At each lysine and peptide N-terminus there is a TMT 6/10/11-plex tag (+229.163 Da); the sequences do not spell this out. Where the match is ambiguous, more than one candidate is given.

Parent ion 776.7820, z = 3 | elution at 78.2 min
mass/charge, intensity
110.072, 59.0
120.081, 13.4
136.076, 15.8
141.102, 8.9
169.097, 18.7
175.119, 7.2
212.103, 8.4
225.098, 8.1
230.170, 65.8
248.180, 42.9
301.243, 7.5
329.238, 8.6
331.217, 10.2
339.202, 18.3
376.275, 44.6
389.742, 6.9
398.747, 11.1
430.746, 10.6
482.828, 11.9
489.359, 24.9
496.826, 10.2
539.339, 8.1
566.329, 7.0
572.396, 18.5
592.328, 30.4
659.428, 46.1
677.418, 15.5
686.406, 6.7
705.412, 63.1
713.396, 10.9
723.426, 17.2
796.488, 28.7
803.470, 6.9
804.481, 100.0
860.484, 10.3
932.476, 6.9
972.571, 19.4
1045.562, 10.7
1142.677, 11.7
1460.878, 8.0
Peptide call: TFNLVPAIGLNVHSM(ox)LK
Confidence: 99%
Modified residues: oxidation on M15
Molecular formula: C101[13C]8H180N24[15N]2O27S
Mass error: -8.6 ppm
Matched intensity: 81%
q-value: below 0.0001
Species: Equus caballus
Observed mass: 2327.324 Da
Matched peaks:
| m/z | ion |
|---|---|
| 376.275 | y1 |
| 489.359 | y2 |
| 723.426 | y4 |
| 860.484 | y5 |
| 430.746 | y5(2+) |
| 331.217 | b1 |
| 592.328 | b3 |
| 705.412 | b4 |
| 804.481 | b5 |
| 972.571 | b7 |
| 1142.677 | b9 |
| 803.470 | b13(2+) |
| 572.396 | y3-CH4SO |
| 659.428 | y4-CH4SO |
| 796.488 | y5-CH4SO |
| 398.747 | y5-CH4SO(2+) |
| 1460.878 | y12-CH4SO |
| 677.418 | a4 |
| 141.102 | internal PA-CO |
| 169.097 | internal PA |
| 225.098 | internal HS |
| 339.202 | internal PAIG |
| 566.329 | internal PAIGLN |
| 110.072 | imm. H |
| 120.081 | imm. F |
| 230.170 | whole tag |

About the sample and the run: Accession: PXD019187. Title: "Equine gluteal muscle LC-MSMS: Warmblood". In terms of species, the sample is from Equus caballus. Experimental condition: strain: Warmblood; material: gluteus medius muscle; mixed groups: myofibrillar myopathy and control horses in one TMT10 set; extract: RIPA buffer protein extract, tryptic peptides. Proteins were subjected to digestion with trypsin. Recorded on Q Exactive HF.